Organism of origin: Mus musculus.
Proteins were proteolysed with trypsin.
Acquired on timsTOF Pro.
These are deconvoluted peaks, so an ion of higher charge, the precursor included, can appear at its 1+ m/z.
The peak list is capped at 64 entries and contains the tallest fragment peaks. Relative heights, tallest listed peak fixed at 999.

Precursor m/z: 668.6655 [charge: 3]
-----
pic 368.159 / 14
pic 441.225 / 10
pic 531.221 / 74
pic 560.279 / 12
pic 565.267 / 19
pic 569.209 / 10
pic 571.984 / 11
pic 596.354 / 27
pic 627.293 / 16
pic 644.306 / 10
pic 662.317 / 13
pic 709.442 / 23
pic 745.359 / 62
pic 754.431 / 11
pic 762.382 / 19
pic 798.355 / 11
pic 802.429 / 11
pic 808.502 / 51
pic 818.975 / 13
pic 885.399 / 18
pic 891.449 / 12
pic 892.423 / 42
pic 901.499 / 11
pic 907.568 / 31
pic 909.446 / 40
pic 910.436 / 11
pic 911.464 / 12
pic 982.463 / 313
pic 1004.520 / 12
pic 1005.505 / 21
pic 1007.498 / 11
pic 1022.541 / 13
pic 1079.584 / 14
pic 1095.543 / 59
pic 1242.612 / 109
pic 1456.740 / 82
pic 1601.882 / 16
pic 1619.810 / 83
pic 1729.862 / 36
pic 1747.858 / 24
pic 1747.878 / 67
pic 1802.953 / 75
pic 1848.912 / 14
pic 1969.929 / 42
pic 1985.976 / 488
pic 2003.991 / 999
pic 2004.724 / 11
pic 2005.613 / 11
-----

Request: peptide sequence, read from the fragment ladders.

Precursor: m/z 668.6655; charge: 3+; neutral mass: 2002.975 Da.

Start at 19.018 (water plus a proton) and follow the y series from the C-terminus:
y ion 885.399: +866.381 = a gap of unknown composition
y ion 982.463: +97.064 = P
y ion 1095.543: +113.080 = L/I
y ion 1242.612: +147.069 = F
y ion 1456.740: +214.128 = possibly L/I + T (order not shown)
y ion 1619.810: +163.070 = Y
y ion 1747.858: +128.048 = Q
The whole peptide (MH+) lies 256.12 above the last y ion, matching maybe Q + Q

b ladder as read from the N-terminus, with a proton (1.007) as the base:
b ion 762.382: +761.375 = a gap of unknown composition
b ion 909.446: +147.064 = F
b ion 1022.541: +113.095 = L/I
b ion 1848.912: +826.371 = a gap of unknown composition
Interval from the last b ion to the full peptide (MH+ less H2O): 137.06 = H

From b 1848.912, y 885.399 and the neutral mass: 729.32 = a gap of unknown composition

Sequence with mass gaps: [gap 256.12]QY[gap 214.128]FLP[gap 729.32]H. Read L as L or I.

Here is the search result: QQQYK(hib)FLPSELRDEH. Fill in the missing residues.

Gap 256.12 -> QQ (256.117)
Gap 214.128 -> K(hib) (214.132)
Gap 729.32 -> SELRDE (729.329)
Its calculated mass is 2002.975 Da, and the precursor gives 2002.975.

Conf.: fairly high, 90%
Identified fragments:
mz,ion
2003.991,parent
982.463,y8
1242.612,y10
1619.810,y12
1456.740,y11
531.221,b4-17
745.359,b5-17
1095.543,y9
892.423,b6-17
909.446,b6
1729.862,y13-18
1747.858,y13
1005.505,b7-17
762.382,b5
885.399,y7
1848.912,b14
368.159,b3-17
1022.541,b7
1004.520,b7-18
891.449,b6-18